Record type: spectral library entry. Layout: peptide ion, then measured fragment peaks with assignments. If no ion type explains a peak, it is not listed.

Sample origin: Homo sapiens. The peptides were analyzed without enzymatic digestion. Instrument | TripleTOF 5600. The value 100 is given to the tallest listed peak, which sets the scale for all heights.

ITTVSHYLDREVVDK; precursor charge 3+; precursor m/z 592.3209
```
110.071 (28%) immonium H
136.077 (30%) immonium Y
187.144 (16%) a2
215.137 (10%) b2
262.140 (15%) y2
298.179 (10%) b3-H2O
637.337 (27%) y10^2
780.897 (21%) y13^2
831.424 (24%) y14^2
973.551 (9%) y8
1136.599 (12%) y9
1256.643 (9%) y10-NH3
1273.690 (32%) y10
1360.696 (21%) y11
1459.765 (19%) y12
1560.808 (56%) y13
1661.860 (59%) y14
1774.954 (100%) precursor
```
Estimated probability: 0.99

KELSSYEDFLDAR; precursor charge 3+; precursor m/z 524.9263
```
136.078 (19%) immonium Y
229.121 (13%) y2-NH3
240.134 (14%) b2-H2O
246.154 (100%) y2
361.184 (87%) y3
474.264 (77%) y4
545.288 (48%) b5
621.340 (46%) y5
690.366 (14%) b6-H2O
708.358 (43%) b6
736.361 (45%) y6
837.398 (23%) b7
847.389 (19%) y7-H2O
865.408 (21%) y7
952.423 (37%) b8
1099.486 (17%) b9
1212.550 (15%) b10
```
Estimated probability: 0.99

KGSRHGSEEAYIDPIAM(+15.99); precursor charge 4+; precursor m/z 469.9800
```
110.071 (12%) immonium H
136.074 (52%) immonium Y
166.052 (14%) y1
173.093 (10%) y2-CH4SO
237.092 (37%) y2
326.174 (12%) int IDP
397.207 (13%) int DPIA
447.225 (29%) y4
562.247 (8%) y5
839.407 (6%) b8
968.454 (25%) b9
1039.478 (100%) b10
1174.552 (28%) a11
1184.550 (10%) b11-H2O
1202.563 (46%) b11
1430.660 (22%) b13
1876.869 (20%) precursor
```
Estimated probability: 0.99

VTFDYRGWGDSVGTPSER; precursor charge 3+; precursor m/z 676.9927
```
173.126 (17%) a2
201.122 (35%) b2
488.242 (22%) y4
646.315 (100%) y6
692.314 (11%) b12^2
745.389 (17%) y7
783.880 (15%) y14^2
832.400 (26%) y15-H2O^2
832.417 (19%) y8
841.390 (21%) y15^2
914.922 (63%) y16^2
965.423 (11%) y17^2
1004.465 (14%) y10
1197.539 (15%) b10
1266.548 (20%) b11-H2O
1284.579 (15%) b11
1365.615 (16%) b12-H2O
1403.698 (14%) y13
1566.731 (55%) y14
1681.750 (13%) y15
1828.817 (94%) y16
1911.865 (14%) y17-H2O
1929.893 (76%) y17
```
Estimated probability: 0.99